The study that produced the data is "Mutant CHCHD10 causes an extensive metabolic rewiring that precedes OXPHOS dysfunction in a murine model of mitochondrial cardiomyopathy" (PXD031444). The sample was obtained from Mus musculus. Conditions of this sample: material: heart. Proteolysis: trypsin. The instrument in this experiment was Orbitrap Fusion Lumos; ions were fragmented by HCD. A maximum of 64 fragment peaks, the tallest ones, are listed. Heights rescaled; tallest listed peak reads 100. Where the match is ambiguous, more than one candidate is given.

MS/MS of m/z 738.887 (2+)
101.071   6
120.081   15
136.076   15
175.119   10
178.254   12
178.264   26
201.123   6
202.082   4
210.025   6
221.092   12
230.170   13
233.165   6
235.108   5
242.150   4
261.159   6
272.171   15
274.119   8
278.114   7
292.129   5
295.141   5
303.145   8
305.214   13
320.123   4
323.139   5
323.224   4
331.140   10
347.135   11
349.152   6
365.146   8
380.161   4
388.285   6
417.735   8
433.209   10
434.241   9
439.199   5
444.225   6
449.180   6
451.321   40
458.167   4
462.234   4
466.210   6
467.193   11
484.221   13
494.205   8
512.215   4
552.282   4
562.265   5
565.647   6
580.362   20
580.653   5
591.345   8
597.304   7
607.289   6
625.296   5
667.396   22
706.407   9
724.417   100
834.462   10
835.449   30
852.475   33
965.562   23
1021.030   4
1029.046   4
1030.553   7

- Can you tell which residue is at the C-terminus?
  Lysine, symbol K.

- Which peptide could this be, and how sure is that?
  YGGSFLQGSEK[TMTpro]
Probability correct: 0.99
Competing matches: none

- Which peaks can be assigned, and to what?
  * 101.071 = Imm-Q
* 120.081 = Imm-F
* 136.076 = Imm-Y
* 202.082 = int(GGS)
* 221.092 = b2
* 233.165 = int(FL-28)
* 235.108 = int(SF)
* 242.150 = int(LQ)
* 261.159 = int(FL)
* 274.119 = int(GSF-18)
* 278.114 = b3
* 292.129 = int(GSF)
* 305.214 = intact tag
* 347.135 = b4-18
* 349.152 = int(GGSF)
* 365.146 = b4
* 417.735 = y5-18^2
* 451.321 = y1
* 484.221 = a5
* 494.205 = b5-18
* 512.215 = b5
* 580.362 = y2
* 597.304 = a6
* 607.289 = b6-18
* 625.296 = b6
* 667.396 = y3
* 706.407 = y4-18
* 724.417 = y4
* 834.462 = y5-18
* 835.449 = y5-17
* 852.475 = y5
* 965.562 = y6

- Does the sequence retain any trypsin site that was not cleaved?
  Zero missed sites.

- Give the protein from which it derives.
  Complement component C6 (C6, E9Q6D8), residues 429 to 439.